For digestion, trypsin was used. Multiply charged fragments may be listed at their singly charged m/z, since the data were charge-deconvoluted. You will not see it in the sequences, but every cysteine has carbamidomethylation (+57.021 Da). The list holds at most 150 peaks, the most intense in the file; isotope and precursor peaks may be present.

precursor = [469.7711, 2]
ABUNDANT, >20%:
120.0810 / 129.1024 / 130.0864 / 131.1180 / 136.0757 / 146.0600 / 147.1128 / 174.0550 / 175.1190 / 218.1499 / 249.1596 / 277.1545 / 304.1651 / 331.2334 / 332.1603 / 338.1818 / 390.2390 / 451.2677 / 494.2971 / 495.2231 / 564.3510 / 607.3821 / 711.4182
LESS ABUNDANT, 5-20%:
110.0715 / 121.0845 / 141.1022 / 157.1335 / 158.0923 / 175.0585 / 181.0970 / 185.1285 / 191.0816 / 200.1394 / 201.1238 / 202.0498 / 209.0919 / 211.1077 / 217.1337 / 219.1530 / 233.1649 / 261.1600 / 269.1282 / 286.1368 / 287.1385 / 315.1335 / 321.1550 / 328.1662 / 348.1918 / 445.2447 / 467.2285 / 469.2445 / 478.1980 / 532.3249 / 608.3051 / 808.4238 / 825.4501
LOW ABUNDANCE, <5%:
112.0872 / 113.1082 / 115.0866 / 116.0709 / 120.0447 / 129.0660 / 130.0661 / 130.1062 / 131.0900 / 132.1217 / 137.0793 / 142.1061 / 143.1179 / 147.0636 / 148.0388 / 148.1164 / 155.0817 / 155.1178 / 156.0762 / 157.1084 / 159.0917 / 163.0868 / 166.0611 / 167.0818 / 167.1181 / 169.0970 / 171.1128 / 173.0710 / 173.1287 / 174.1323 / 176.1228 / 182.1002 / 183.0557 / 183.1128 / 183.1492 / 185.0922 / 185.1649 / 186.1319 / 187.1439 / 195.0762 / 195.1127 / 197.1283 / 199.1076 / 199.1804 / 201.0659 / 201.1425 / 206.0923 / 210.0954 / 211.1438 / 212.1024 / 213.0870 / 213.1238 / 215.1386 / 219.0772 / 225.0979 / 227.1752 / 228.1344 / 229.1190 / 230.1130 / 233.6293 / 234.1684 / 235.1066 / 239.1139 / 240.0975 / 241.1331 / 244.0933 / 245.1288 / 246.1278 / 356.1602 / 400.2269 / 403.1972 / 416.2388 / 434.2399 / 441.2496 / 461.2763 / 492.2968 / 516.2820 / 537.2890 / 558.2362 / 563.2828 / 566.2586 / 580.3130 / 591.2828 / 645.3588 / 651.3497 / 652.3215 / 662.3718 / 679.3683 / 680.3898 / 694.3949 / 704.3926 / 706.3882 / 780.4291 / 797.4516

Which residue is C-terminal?
The residue is lysine (K).

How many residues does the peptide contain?
Residue count: 7.

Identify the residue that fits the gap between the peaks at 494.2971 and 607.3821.
The gap amounts to 113.0850; the matching residue is leucine or isoleucine (L/I) at residue mass 113.0841.

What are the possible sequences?
LW[+31.9898]IYLAK
Match confidence: fairly confident

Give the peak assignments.
129.1024  y1-H2O
130.0864  y1-NH3
130.1062  y1-H2O M+1
131.0900  y1-NH3 M+1
136.0757  Y immonium
137.0793  Y immonium M+1
147.1128  y1
148.1164  y1 M+1
159.0917  W immonium
200.1394  y2-H2O
201.1238  y2-NH3
201.1425  y2-H2O M+1
218.1499  y2
219.1530  y2 M+1
304.1651  a2
331.2334  y3
332.1603  b2
348.1918  internal-YLA
390.2390  internal-IYL
445.2447  b3
461.2763  internal-IYLA
494.2971  y4
495.2231  internal-W[+31.9898]IY
580.3130  a4
607.3821  y5
608.3051  b4
808.4238  y6-NH3
825.4501  y6

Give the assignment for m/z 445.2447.
The signal at m/z 445.2447 corresponds to b3, namely the first 3 residues (LWI), charge 1+.

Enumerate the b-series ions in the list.
b2, b3 and b4.

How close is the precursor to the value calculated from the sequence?
We calculate m/z 469.7709, so the error is +0.4 ppm.

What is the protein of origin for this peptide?
Adenylosuccinate lyase (LOC118264822, A0A9R0EGT9, Spodoptera frugiperda), residues 47 to 53 (shared; other genes: 2).